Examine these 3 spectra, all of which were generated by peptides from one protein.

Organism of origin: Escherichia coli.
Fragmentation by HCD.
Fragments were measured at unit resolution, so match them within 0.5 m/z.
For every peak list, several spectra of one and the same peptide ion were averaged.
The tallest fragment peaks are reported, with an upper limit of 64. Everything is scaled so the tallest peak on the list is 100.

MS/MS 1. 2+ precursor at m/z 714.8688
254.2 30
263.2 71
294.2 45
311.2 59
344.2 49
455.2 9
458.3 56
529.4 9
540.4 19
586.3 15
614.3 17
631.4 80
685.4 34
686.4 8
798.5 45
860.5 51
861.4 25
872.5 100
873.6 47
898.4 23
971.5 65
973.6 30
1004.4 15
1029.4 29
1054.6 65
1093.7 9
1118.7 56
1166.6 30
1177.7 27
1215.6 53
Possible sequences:
1. NPVM[+15.9949]VGAIPFDPR	99%
Annotation:
* 254.2 = y2-H2O
* 294.2 = b3-NH3
* 311.2 = b3
* 458.3 = b4
* 529.4 = a5
* 540.4 = b5-NH3
* 586.3 = a6
* 614.3 = b6
* 631.4 = y5
* 685.4 = b7
* 686.4 = b7 iso1
* 798.5 = b8
* 872.5 = y8
* 873.6 = y8 iso1
* 971.5 = y9
* 1118.7 = y10

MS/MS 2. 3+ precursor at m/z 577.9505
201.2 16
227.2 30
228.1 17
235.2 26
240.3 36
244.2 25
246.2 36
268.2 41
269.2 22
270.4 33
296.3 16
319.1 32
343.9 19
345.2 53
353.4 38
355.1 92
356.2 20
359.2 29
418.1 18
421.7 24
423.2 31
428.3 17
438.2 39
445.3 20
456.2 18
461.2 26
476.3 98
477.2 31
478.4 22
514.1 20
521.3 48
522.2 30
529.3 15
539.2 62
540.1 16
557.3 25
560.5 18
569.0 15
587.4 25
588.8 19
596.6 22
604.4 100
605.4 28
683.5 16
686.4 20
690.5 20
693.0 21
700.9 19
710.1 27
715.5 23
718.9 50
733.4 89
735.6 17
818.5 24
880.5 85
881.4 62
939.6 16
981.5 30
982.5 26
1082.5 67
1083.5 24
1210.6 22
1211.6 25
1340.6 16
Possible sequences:
1. Q[-17.0265]AIPEQTTFEQMVAR	99%
Annotation:
* 246.2 = y2
* 268.2 = a3
* 296.3 = b3
* 345.2 = y3
* 476.3 = y4
* 477.2 = y4 iso1
* 587.4 = y5-NH3
* 604.4 = y5
* 605.4 = y5 iso1
* 710.1 = y12-H2O++
* 715.5 = y6-H2O
* 718.9 = y12++
* 733.4 = y6
* 880.5 = y7
* 981.5 = y8 or b9-H2O
* 1082.5 = y9
* 1083.5 = y9 iso1
* 1210.6 = y10

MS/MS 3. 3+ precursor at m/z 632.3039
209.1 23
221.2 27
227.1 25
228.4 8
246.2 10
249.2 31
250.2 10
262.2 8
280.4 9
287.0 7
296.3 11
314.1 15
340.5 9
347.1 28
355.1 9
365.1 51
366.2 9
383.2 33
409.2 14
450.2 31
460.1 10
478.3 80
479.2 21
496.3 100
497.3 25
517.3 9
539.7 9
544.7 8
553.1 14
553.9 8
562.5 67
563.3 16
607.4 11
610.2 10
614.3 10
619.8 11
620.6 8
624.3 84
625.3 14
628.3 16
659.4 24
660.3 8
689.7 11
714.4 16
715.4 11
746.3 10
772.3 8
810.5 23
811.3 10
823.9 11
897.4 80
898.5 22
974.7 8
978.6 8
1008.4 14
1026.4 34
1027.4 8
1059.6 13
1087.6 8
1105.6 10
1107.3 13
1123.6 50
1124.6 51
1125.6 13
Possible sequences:
1. Q[-17.0265]PSSLYIPESWQSFSR	99%
Annotation:
* 209.1 = b2
* 262.2 = y2
* 296.3 = b3
* 365.1 = b4-H2O
* 383.2 = b4
* 409.2 = y3
* 478.3 = b5-H2O or y4-H2O
* 496.3 = y4 or b5
* 562.5 = y9++
* 624.3 = y5
* 625.3 = y5 iso1
* 659.4 = b6
* 660.3 = b6 iso1
* 772.3 = b7
* 810.5 = y6
* 811.3 = y6 iso1
* 897.4 = y7
* 898.5 = y7 iso1
* 1026.4 = y8
* 1027.4 = y8 iso1
* 1123.6 = y9

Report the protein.
Isochorismate synthase EntC (entC, P0AEJ2).

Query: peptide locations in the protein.
NPVMVGAIPFDPR (71-83), QPSSLYIPESWQSFSR (84-99), QAIPEQTTFEQMVAR (121-135).

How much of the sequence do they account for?
Sequence coverage is 11% (44 of 391 residues).